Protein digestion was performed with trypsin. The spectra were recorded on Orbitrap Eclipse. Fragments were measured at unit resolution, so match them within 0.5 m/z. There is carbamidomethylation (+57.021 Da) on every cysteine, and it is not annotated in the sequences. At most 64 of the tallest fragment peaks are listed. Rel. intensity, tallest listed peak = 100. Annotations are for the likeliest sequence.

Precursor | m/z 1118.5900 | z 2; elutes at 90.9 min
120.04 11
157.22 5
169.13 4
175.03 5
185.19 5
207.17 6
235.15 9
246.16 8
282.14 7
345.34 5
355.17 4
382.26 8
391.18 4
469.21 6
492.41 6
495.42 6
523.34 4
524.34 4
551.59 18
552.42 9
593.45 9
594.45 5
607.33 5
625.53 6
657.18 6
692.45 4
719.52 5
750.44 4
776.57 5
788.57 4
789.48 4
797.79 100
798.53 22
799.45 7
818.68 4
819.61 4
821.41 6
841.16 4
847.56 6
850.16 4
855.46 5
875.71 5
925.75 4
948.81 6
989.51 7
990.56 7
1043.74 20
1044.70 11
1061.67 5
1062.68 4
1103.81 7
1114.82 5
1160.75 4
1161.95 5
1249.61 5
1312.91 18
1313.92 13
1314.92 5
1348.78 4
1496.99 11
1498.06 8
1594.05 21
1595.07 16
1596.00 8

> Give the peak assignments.
246.16,y2
345.34,y3
492.41,y4
719.52,y6
776.57,y7
847.56,y8
1043.74,y10
1114.82,y11
1312.91,y13
657.18,y13 2+
1496.99,y15
1594.05,y16
797.79,y16 2+
841.16,y17 2+
235.15,b2
382.26,b3
469.21,b4
207.17,a2
120.04,Imm-F
1044.70,y10 iso1
1313.92,y13 iso1
1498.06,y15 iso1
1595.07,y16 iso1

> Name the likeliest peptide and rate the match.
- SFFSSSPPSPTAPVAGNLFVVK (0.99)